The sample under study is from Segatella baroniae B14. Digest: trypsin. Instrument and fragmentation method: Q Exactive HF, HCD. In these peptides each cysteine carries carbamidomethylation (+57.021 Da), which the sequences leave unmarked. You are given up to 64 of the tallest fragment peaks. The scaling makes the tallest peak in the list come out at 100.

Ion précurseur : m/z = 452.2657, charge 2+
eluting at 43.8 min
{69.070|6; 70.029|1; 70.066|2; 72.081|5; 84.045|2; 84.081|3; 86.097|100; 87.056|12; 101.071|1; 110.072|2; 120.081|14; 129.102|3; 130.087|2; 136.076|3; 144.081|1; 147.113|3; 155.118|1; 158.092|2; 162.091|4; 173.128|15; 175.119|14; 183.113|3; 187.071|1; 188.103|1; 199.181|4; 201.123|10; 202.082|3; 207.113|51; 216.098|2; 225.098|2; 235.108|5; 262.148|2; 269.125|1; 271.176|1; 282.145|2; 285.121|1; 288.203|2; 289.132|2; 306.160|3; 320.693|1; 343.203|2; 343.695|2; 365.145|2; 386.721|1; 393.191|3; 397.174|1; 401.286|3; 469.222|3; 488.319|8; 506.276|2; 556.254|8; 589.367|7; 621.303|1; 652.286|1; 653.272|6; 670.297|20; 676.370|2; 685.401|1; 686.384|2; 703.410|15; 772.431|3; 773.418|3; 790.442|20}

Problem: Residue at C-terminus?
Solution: Arginine, symbol R.

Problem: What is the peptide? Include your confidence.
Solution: {"ISNTSLLR": "99%"}

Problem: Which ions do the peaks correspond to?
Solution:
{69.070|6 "unassigned"; 70.029|1 "unassigned"; 70.066|2 "unassigned"; 72.081|5 "unassigned"; 84.045|2 "unassigned"; 84.081|3 "unassigned"; 86.097|100 "immonium L/I"; 87.056|12 "immonium N"; 101.071|1 "unassigned"; 110.072|2 "unassigned"; 120.081|14 "unassigned"; 129.102|3 "unassigned"; 130.087|2 "unassigned"; 136.076|3 "unassigned"; 144.081|1 "unassigned"; 147.113|3 "unassigned"; 155.118|1 "unassigned"; 158.092|2 "y1-NH3"; 162.091|4 "unassigned"; 173.128|15 "a2"; 175.119|14 "y1"; 183.113|3 "b2-H2O"; 187.071|1 "unassigned"; 188.103|1 "internal-NT-CO"; 199.181|4 "unassigned"; 201.123|10 "b2"; 202.082|3 "internal-SN"; 207.113|51 "unassigned"; 216.098|2 "internal-NT"; 225.098|2 "unassigned"; 235.108|5 "unassigned"; 262.148|2 "unassigned"; 269.125|1 "unassigned"; 271.176|1 "y2-NH3"; 282.145|2 "unassigned"; 285.121|1 "unassigned"; 288.203|2 "y2"; 289.132|2 "unassigned"; 306.160|3 "unassigned"; 320.693|1 "unassigned"; 343.203|2 "y6-H2O++"; 343.695|2 "y6-NH3++"; 365.145|2 "unassigned"; 386.721|1 "y7-H2O++"; 393.191|3 "unassigned"; 397.174|1 "unassigned"; 401.286|3 "y3"; 469.222|3 "unassigned"; 488.319|8 "y4"; 506.276|2 "unassigned"; 556.254|8 "unassigned"; 589.367|7 "y5"; 621.303|1 "unassigned"; 652.286|1 "unassigned"; 653.272|6 "unassigned"; 670.297|20 "unassigned"; 676.370|2 "unassigned"; 685.401|1 "y6-H2O"; 686.384|2 "y6-NH3"; 703.410|15 "y6"; 772.431|3 "y7-H2O"; 773.418|3 "y7-NH3"; 790.442|20 "y7"}

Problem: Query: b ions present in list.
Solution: b2.

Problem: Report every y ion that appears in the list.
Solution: y1, y2, y3, y4, y5, y6 and y7.

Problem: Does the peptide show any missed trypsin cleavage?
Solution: No missed cleavages.